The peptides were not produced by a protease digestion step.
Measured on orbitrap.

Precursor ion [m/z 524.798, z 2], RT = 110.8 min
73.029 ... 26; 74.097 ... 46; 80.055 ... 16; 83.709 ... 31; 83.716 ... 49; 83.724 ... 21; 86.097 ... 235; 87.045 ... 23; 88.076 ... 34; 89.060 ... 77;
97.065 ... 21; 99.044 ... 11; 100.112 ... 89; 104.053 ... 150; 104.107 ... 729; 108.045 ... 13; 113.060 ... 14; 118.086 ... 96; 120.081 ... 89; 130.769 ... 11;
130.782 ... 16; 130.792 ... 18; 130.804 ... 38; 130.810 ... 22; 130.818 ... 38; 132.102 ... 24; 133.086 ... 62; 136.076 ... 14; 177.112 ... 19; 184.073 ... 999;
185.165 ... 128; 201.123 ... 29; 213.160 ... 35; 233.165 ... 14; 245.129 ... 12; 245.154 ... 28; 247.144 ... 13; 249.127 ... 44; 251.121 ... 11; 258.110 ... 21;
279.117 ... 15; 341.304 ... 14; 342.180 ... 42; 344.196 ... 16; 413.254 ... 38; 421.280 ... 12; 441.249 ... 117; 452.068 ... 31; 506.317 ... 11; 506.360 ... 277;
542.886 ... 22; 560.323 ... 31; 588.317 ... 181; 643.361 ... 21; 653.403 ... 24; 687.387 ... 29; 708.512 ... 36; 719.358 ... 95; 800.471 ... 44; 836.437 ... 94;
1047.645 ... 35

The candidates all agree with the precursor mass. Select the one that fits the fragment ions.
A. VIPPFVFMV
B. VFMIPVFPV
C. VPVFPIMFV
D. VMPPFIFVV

Answer: A
A count of matched b and y ions gives 6 for A, 4 for B, 2 for C and 1 for D.

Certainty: fairly high
Peaks accounted for:
* 86.097 = immonium L/I
* 104.053 = immonium M
* 118.086 = y1
* 120.081 = immonium F
* 185.165 = a2
* 213.160 = b2
* 249.127 = y2
* 342.180 = internal PPF
* 344.196 = internal PFV
* 441.249 = internal PPFV
* 588.317 = internal PPFVF
* 653.403 = b6
* 719.358 = internal PPFVFM
* 800.471 = b7
* 836.437 = y7